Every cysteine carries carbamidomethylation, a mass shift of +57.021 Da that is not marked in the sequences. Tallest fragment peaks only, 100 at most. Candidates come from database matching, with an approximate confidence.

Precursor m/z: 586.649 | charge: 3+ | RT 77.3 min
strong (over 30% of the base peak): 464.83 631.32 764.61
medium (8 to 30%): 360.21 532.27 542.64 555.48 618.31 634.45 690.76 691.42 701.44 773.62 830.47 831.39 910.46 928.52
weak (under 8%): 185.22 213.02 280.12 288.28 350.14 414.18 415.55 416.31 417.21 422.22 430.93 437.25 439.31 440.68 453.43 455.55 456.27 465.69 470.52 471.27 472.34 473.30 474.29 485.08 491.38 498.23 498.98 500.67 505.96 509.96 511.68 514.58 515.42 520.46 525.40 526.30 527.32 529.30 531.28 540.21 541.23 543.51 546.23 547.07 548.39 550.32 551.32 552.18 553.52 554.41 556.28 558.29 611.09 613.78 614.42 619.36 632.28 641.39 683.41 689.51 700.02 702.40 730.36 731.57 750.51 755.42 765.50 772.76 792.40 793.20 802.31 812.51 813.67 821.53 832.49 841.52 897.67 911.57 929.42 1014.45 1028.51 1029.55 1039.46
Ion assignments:
288.28  y2 +IR
532.27  y4 +DE
631.32  y5 +V
730.36  y6 +V
928.52  y8 +PT
464.83  y8 2+
529.30  y9 2+ +E
773.62  y13 2+
360.21  b3 +[Acetyl]-AVF
473.30  b4 +L
701.44  b6 +DL
830.47  b7 +E
1028.51  b9 +PT
910.46  y8-H2O
634.45  y11-H2O 2+
764.61  y13-H2O 2+
555.48  b10-H2O 2+
632.28  y5 isotope
702.40  b6 isotope
911.57  y8-H2O isotope
929.42  y8 isotope
Call: [Acetyl]-AVFLDLEPTVVDEIR (prob. 85%); or none of these (prob. 15%)
Mods: acetylation on the N-terminus
Formula: C80H128N18O26
Theoretical neutral mass: 1756.9247 Da
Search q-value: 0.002
Precursor neutral mass: 1756.925 Da

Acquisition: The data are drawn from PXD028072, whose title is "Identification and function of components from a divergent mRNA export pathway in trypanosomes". Sample organism: Trypanosoma cruzi Dm28c. The sample: strain: Dm28c; genotype: wild type. The peptides result from digestion with trypsin. For these measurements the instrument was LTQ Orbitrap XL ETD. Fragment m/z values are accurate only to about 0.5.